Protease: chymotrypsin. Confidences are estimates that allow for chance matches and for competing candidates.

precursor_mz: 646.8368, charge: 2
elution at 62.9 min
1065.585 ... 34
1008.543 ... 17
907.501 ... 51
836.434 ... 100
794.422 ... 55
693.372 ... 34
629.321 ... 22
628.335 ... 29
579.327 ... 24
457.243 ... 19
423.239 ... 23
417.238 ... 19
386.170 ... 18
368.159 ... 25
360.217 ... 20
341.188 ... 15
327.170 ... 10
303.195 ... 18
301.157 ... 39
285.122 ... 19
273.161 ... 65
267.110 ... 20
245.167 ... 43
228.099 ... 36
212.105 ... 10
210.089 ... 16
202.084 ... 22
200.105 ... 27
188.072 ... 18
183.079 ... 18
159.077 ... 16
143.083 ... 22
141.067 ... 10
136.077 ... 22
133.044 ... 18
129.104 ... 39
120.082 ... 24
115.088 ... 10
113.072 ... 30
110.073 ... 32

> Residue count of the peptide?
Peptide length = 12 residues.

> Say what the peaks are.
423.239 y3 +RTF; 579.327 y5 +GV; 693.372 y6 +N; 794.422 y7 +T; 907.501 y8 +L; 1008.543 y9 +T; 1065.585 y10 +G; 141.067 b1 +(+26.02)-N; 228.099 b2 +S; 285.122 b3 +G; 386.170 b4 +T; 210.089 b2-H2O; 267.110 b3-H2O; 368.159 b4-H2O; 113.072 a1; 200.105 a2; 159.077 int. GT; 120.082 F immonium

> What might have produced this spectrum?
(+26.02)-NSGTLTNGVRTF
Match confidence: 85%

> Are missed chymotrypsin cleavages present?
Cleavage did not occur after L5; the total is 1.